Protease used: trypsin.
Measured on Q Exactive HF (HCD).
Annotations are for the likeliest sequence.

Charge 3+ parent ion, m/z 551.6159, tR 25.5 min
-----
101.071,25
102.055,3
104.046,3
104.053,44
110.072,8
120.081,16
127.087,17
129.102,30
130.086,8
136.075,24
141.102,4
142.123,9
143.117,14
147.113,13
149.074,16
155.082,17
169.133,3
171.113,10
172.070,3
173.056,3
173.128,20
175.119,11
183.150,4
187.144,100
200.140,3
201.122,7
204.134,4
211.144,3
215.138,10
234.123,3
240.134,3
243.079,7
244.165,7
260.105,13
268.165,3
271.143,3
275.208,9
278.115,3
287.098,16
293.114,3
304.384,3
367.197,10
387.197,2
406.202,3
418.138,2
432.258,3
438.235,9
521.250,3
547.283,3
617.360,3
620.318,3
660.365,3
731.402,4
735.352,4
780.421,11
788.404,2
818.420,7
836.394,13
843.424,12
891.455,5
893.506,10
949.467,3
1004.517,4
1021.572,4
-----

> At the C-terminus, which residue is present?
Lysine, K.

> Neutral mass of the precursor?
1651.826 Da [(m/z − 1.00728) × 3].

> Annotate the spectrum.
101.071: Imm-Q
102.055: Imm-E
104.053: Imm-M
129.102: y1-18
130.086: y1-17
136.075: Imm-Y
147.113: y1
187.144: a2
215.138: b2
275.208: y2
287.098: int(DGN)
418.138: int(DGNM)
617.360: y5
780.421: y6
893.506: y7
1021.572: y8

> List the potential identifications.
1. TIDGNMQLYNVEKK | 0.99

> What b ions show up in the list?
b2.

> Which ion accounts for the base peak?
For m/z 187.144, the assignment is a2: the first 2 residues (TI), charge 1+, minus CO.

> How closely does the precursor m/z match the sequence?
The expected m/z is 551.6153, making the error +1.2 ppm.